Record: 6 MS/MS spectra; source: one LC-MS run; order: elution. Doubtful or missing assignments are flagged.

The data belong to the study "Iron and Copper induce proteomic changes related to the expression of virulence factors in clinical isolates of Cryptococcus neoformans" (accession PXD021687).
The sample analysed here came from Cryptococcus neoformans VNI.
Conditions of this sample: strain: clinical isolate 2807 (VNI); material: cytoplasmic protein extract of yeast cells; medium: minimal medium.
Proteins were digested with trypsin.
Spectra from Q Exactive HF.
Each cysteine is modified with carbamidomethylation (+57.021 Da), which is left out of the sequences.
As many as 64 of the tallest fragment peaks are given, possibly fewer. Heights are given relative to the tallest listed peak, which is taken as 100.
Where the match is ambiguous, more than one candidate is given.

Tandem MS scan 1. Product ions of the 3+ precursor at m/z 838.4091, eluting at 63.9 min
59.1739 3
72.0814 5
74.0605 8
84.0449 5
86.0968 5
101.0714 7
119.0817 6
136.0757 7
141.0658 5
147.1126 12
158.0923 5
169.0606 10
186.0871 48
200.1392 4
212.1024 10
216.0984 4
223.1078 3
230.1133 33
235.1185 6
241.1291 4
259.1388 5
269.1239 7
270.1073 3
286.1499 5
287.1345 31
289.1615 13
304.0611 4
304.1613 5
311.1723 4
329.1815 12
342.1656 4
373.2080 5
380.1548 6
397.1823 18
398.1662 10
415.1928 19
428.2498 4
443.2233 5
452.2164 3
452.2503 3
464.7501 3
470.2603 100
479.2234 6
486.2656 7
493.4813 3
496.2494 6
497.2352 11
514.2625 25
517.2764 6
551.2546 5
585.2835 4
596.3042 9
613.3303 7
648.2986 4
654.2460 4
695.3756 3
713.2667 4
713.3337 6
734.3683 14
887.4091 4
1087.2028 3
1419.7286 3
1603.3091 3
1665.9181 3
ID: ANTQVVVPHLTESYSSSQDPPEK
Posterior probability: 0.99
Modifications: none; Precursor error: -1.1 ppm; Matched intensity: 79%; Measured neutral mass: 2512.205 Da; Order not fixed by the main ion series: A1-N2, V7-S15, S16-Q18, P21-E22
Peak assignments:
72.08 → immonium V
74.06 → y1++
84.04 → immonium E-H2O
86.10 → immonium L/I
101.07 → immonium Q
136.08 → immonium Y
147.11 → y1
158.09 → a2
169.06 → b2-NH3
186.09 → b2
212.10 → int. TQ-H2O
216.10 → int. NT
230.11 → int. TQ
235.12 → int. PH
259.14 → a3
269.12 → b3-H2O
270.11 → b3-NH3
287.13 → b3
311.17 → int. TQV-H2O
329.18 → int. TQV
373.21 → y3
397.18 → b4-H2O
398.17 → b4-NH3
415.19 → b4
428.25 → int. TQVV
443.22 → int. NTQV
452.25 → y4-H2O
464.75 → b9-H2O++
470.26 → y4
486.27 → a5
496.25 → b5-H2O
497.24 → b5-NH3
514.26 → b5
585.28 → y5
596.30 → b6-NH3
613.33 → b6
695.38 → b7-NH3
887.41 → y8

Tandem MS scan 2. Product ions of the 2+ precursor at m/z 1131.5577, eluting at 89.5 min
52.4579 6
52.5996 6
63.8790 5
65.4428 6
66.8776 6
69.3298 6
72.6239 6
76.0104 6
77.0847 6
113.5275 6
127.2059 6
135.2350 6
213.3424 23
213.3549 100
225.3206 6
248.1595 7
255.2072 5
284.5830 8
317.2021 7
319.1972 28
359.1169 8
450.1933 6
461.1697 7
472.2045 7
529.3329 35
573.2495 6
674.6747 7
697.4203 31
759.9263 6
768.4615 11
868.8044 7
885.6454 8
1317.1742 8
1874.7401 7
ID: IGEGDTGLNTGGMGAYAPAPIATK
Posterior probability: 0.90
Modifications: none; Precursor error: +0.5 ppm; Matched intensity: 33%; Measured neutral mass: 2261.101 Da; Order not fixed by the main ion series: I1-D5, G7-Y16, P18-A19, P20-I21, T23-K24
Peak assignments:
248.16 → y2
319.20 → y3
359.12 → int. GEGD
472.20 → b5
529.33 → y5
573.25 → b6
697.42 → y7
768.46 → y8

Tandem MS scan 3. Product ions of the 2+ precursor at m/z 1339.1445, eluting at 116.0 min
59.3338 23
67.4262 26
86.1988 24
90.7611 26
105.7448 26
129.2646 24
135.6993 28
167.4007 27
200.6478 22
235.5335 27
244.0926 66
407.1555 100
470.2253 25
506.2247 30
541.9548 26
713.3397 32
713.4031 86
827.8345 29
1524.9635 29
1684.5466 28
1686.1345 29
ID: DQYVPEVSALAASEESPLEVDAETK
Posterior probability: 0.60
Measured neutral mass: 2676.274 Da
Peak assignments:
244.09 → b2
407.16 → b3
506.22 → b4

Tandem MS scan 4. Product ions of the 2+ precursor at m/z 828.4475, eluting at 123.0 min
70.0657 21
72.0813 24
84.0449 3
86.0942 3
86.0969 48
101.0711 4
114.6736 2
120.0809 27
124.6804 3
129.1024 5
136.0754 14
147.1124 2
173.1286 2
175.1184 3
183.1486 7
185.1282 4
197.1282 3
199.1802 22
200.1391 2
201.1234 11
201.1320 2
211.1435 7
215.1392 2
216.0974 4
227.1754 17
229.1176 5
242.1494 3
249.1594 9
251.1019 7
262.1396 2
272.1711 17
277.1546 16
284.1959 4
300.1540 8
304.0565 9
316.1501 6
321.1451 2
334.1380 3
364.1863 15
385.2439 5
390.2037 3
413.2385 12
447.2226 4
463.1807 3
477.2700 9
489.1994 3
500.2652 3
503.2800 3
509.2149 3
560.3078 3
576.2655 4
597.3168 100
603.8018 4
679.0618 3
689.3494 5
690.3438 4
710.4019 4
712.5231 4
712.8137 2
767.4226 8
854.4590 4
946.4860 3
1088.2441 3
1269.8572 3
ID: LLGEFELSGIPPMPR
Posterior probability: 0.99
Modifications: none; Precursor error: +3.1 ppm; Matched intensity: 65%; Measured neutral mass: 1654.880 Da; Order not fixed by the main ion series: P12-M13
Peak assignments:
70.07 → immonium P
84.04 → immonium E-H2O
86.10 → immonium L/I
120.08 → immonium F
173.13 → int. LS-CO
175.12 → y1
183.15 → int. IP-CO
199.18 → a2
201.12 → int. LS
211.14 → int. IP
227.18 → b2
272.17 → y2
284.20 → b3
300.15 → int. LGE
334.14 → int. GEF
385.24 → a4
390.20 → int. FEL
413.24 → b4
447.22 → int. LGEF
463.18 → int. GEFE
500.27 → y4
560.31 → b5
597.32 → y5
689.35 → b6
710.40 → y6
767.42 → y7
854.46 → y8
946.49 → b9

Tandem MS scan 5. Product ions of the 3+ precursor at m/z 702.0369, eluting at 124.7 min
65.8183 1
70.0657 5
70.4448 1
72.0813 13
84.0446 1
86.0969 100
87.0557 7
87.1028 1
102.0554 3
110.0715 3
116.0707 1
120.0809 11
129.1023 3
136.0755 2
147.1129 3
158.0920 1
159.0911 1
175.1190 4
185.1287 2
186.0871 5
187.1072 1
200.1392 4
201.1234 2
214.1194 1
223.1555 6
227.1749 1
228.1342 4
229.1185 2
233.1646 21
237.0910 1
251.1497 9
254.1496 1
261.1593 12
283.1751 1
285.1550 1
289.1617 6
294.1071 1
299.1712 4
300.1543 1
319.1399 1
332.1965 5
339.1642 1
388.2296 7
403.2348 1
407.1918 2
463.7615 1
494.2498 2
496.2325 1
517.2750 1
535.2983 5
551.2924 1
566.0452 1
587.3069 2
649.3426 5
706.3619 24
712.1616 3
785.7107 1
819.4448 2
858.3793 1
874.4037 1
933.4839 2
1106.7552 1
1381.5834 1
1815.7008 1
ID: FIAANNNELLANLGNFVNR
Posterior probability: 0.99
Modifications: none; Precursor error: +1.3 ppm; Matched intensity: 80%; Measured neutral mass: 2103.089 Da; Order not fixed by the main ion series: F1-I2, N6-E8, L9-A11
Peak assignments:
72.08 → immonium V
84.04 → immonium E-H2O
86.10 → immonium L/I
87.06 → immonium N
102.06 → immonium E
120.08 → immonium F
158.09 → y1-NH3
175.12 → y1
185.13 → int. IA
186.09 → int. AN
200.14 → int. NL-CO
214.12 → int. VN
227.17 → int. LL
228.13 → int. NL
233.16 → a2
261.16 → b2
285.16 → int. NLG
289.16 → y2
299.17 → int. LAN
319.14 → int. GNF
332.20 → b3
388.23 → y3
403.23 → b4
494.25 → y9-NH3++
517.28 → b5
535.30 → y4
649.34 → y5
706.36 → y6
819.44 → y7
874.40 → b8
933.48 → y8

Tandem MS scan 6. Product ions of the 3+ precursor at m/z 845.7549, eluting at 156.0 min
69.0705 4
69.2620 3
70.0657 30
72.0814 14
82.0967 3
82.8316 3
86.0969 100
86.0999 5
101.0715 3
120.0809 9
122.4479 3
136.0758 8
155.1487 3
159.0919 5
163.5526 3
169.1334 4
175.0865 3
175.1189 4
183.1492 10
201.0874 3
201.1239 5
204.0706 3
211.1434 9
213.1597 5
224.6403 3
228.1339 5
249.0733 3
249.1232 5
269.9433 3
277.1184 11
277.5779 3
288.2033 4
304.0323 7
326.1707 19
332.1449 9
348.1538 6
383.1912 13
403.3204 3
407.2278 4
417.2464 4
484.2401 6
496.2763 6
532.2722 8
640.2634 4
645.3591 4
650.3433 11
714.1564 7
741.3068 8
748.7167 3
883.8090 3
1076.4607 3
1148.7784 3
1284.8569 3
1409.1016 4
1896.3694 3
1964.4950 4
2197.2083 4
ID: FEAYETPLGDIPLDIDTIDELR
Posterior probability: 0.90
Modifications: none; Precursor error: +0.0 ppm; Matched intensity: 65%; Measured neutral mass: 2534.243 Da; Order not fixed by the main ion series: F1-E2, Y4-E5, P7-I11, P12-T17
Peak assignments:
70.07 → immonium P
86.10 → immonium L/I
120.08 → immonium F
136.08 → immonium Y
175.12 → y1
183.15 → int. PL-CO
201.09 → int. EA
211.14 → int. PL
249.12 → a2
277.12 → b2
288.20 → y2
326.17 → int. DIP
348.15 → b3
383.19 → int. PLGD
417.25 → y3
496.28 → int. PLGDI
532.27 → y4
640.26 → b5
645.36 → y5
650.34 → y11++
741.31 → b6